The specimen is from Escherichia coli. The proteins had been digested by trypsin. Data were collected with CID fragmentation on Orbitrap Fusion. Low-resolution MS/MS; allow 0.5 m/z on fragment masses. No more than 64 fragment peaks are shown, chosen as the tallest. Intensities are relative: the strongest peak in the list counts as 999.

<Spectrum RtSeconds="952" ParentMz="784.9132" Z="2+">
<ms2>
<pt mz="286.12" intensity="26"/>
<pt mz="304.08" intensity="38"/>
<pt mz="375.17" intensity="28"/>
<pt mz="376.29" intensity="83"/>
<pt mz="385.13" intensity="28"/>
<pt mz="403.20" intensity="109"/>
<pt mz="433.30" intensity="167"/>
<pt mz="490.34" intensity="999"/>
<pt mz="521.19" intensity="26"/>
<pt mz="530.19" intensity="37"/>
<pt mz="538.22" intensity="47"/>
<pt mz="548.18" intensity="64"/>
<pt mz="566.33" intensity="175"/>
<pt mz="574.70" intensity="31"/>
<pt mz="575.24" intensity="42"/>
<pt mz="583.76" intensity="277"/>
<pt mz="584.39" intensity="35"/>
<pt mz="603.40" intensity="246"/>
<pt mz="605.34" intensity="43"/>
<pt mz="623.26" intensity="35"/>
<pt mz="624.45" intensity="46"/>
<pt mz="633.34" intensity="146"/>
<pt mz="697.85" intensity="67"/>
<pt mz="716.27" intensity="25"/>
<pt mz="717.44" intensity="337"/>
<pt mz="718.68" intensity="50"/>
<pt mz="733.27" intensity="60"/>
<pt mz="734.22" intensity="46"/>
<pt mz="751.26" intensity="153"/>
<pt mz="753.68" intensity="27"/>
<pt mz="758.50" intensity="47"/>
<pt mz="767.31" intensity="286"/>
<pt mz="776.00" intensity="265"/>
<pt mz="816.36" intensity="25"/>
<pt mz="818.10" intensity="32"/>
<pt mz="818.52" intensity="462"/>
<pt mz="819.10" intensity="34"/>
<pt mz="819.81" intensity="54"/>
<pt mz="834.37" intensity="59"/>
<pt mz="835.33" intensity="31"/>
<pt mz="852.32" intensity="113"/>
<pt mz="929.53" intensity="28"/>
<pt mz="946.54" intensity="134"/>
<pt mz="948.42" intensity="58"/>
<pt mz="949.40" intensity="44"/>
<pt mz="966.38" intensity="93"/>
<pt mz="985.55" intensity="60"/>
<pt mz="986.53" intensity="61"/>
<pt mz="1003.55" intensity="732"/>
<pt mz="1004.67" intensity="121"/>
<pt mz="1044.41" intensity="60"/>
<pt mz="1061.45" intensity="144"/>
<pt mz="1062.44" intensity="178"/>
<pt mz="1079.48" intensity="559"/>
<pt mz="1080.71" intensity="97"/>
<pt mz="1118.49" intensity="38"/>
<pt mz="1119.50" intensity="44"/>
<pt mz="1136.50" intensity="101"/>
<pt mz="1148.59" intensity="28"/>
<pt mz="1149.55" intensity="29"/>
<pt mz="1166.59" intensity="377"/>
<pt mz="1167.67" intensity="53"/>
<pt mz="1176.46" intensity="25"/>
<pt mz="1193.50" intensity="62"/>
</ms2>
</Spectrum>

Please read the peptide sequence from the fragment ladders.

The precursor ion (m/z 784.9132, charge 2+) has a neutral mass of 1567.812 Da.

In the y series, reading runs from the C-terminus and begins at water plus a proton (19.018):
y1 376.29: +357.27 = K(+229.16)
y2 433.30: +57.01 = G
y3 490.34: +57.04 = G
y4 603.40: +113.06 = L/I
y5 717.44: +114.04 = N
y6 818.52: +101.08 = T
y7 946.54: +128.02 = Q
y8 1003.55: +57.01 = G
y9 1166.59: +163.04 = Y
Subtract the last y ion from the whole peptide (MH+): 402.23 = unidentified residues

b ions, from the N-terminus, starting at a proton (1.007):
b 304.08: +303.07 = possibly F + R, or M(+15.99) + R
b 403.20: +99.12 = V
b 566.33: +163.13 = Y
b 623.26: +56.93 = G
b 751.26: +128.00 = Q
b 852.32: +101.06 = T
b 966.38: +114.06 = N
b 1079.48: +113.10 = L/I
b 1136.50: +57.02 = G
b 1193.50: +57.00 = G
Beyond the last b ion, up to the whole peptide (MH+, less water): 357.31 = K(+229.16)

That gives [gap 303.07]VYGQTNLGGK(tmt); these steps do not settle the rest. Mass does not tell L from I, so L stands for either.

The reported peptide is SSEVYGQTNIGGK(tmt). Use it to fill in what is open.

303.07 = SSE (calculated 303.107)
Its calculated mass is 1567.804 Da, and the precursor gives 1567.812.

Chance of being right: 99%
Annotated peaks: 286.12: b_3-H2O+ | 304.08: b_3+ | 375.17: a_4+ | 376.29: y_1+ | 385.13: b_4-H2O+ | 403.20: b_4+ | 433.30: y_2+ | 490.34: y_3+ | 538.22: a_5+ | 548.18: b_5-H2O+ | 566.33: b_5+ | 583.76: y_9++ | 603.40: y_4+ | 605.34: b_6-H2O+ | 623.26: b_6+ | 633.34: y_10++ | 697.85: y_11++ | 717.44: y_5+ | 733.27: b_7-H2O+ | 751.26: b_7+ | 776.00: precursor-H2O++ | 818.52: y_6+ | 834.37: b_8-H2O+ | 852.32: b_8+ | 929.53: y_7-NH3+ | 946.54: y_7+ | 948.42: b_9-H2O+ | 966.38: b_9+ | 985.55: y_8-H2O+ | 986.53: y_8-NH3+ | 1003.55: y_8+ | 1004.67: y_8+ 13C | 1061.45: b_10-H2O+ | 1062.44: b_10-NH3+ | 1079.48: b_10+ | 1118.49: b_11-H2O+ | 1119.50: b_11-NH3+ | 1136.50: b_11+ | 1148.59: y_9-H2O+ | 1149.55: y_9-NH3+ | 1166.59: y_9+ | 1167.67: y_9+ 13C | 1176.46: b_12-NH3+ | 1193.50: b_12+